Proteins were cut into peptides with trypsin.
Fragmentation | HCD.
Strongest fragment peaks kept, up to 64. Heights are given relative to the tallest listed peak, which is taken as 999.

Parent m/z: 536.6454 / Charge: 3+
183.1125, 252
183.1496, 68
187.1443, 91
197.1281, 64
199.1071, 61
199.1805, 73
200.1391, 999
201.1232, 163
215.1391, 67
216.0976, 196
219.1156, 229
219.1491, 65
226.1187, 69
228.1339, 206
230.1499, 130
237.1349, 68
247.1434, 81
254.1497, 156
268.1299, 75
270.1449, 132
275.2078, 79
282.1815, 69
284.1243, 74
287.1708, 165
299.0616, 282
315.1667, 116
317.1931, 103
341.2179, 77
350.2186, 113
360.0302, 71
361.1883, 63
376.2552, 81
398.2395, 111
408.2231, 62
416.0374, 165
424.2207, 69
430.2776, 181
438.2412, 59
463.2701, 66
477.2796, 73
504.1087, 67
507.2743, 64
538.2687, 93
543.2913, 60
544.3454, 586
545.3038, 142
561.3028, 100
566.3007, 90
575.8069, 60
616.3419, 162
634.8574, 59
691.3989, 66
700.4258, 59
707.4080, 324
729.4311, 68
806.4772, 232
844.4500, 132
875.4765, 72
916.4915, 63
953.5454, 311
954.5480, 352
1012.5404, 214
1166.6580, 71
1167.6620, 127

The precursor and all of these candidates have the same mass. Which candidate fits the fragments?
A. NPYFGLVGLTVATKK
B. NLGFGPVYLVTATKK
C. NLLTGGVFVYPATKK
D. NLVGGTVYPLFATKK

Answer: C (NLLTGGVFVYPATKK). Matched b and y ions stand at 2 for A, 3 for B, 10 for C and 4 for D.

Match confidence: 99%
Matched peaks: 200.1391 (a2+) | 216.0976 (int. TGG) | 228.1339 (b2+) | 270.1449 (int. PAT) | 275.2078 (y2+) | 315.1667 (int. TGGV) | 341.2179 (b3+) | 361.1883 (int. GGVF) | 376.2552 (y3+) | 398.2395 (int. PATK) | 477.2796 (y8++) | 544.3454 (y5+) | 707.4080 (y6+) | 806.4772 (y7+) | 953.5454 (y8+) | 954.5480 (y8+ isotope) | 1166.6580 (y11+)
Probably mixed in: M[+15.9949]VLVHPADIADIAAR (3+, m/z 536.62): 317.1931 (y3+) | 430.2776 (y4+) | 545.3038 (y5+) | 616.3419 (y6+) | 844.4500 (y8+) | 1012.5404 (y10+)